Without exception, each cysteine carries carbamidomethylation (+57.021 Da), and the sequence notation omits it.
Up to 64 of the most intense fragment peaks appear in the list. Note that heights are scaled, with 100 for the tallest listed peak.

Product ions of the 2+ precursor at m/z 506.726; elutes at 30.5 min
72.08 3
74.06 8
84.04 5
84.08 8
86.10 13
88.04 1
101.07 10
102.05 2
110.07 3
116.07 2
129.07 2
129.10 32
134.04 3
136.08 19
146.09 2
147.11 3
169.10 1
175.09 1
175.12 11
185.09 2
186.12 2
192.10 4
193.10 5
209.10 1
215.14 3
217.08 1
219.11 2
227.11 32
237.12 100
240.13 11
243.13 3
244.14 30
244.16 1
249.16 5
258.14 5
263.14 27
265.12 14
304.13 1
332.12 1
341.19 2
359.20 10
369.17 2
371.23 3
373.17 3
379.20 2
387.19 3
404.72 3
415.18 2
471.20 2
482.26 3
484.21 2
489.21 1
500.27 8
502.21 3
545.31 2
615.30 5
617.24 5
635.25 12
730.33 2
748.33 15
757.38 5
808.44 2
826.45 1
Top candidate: TYIEKEDD
Confidence: probable
Explained intensity: 53%
Cleavages seen: 3 of 7
Protein match: Nuclear speckle splicing regulatory protein 1 (Nsrp1, Q5NCR9)
Organism: Mus musculus
Peak assignments:
72.08 3 ?
74.06 8 a_1
84.04 5 imm(E-H2O)
84.08 8 imm(K-NH3)
86.10 13 imm(L/I)
88.04 1 imm(D)
101.07 10 ?
102.05 2 imm(E)
110.07 3 ?
116.07 2 ?
129.07 2 ?
129.10 32 ?
134.04 3 y_1
136.08 19 imm(Y)
146.09 2 ?
147.11 3 ?
169.10 1 ?
175.09 1 ?
175.12 11 ?
185.09 2 ?
186.12 2 ?
192.10 4 ?
193.10 5 ?
209.10 1 ?
215.14 3 int(IE-CO)
217.08 1 ?
219.11 2 ?
227.11 32 ?
237.12 100 a_2
240.13 11 int(EK-H2O)
243.13 3 int(IE)
244.14 30 ?
244.16 1 ?
249.16 5 ?
258.14 5 int(EK)
263.14 27 ?
265.12 14 b_2
304.13 1 ?
332.12 1 ?
341.19 2 ?
359.20 10 ?
369.17 2 int(EKE-H2O)
371.23 3 int(IEK)
373.17 3 int(KED)
379.20 2 ?
387.19 3 int(EKE)
404.72 3 ?
415.18 2 ?
471.20 2 ?
482.26 3 ?
484.21 2 ?
489.21 1 ?
500.27 8 int(IEKE)
502.21 3 int(EKED)
545.31 2 ?
615.30 5 ?
617.24 5 y_5-H2O
635.25 12 y_5
730.33 2 y_6-H2O
748.33 15 y_6
757.38 5 ?
808.44 2 ?
826.45 1 ?

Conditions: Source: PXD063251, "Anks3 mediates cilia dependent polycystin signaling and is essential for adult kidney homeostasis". The specimen is from Mus musculus. Experimental condition: strain: Pkd1 flox/flox; Pax8rtTA; TetOCre; material: primary kidney cell culture; extract: anti-Anks3 immunoprecipitate, 75 kDa gel band. The digest was prepared with trypsin. MS instrument: Q Exactive Plus.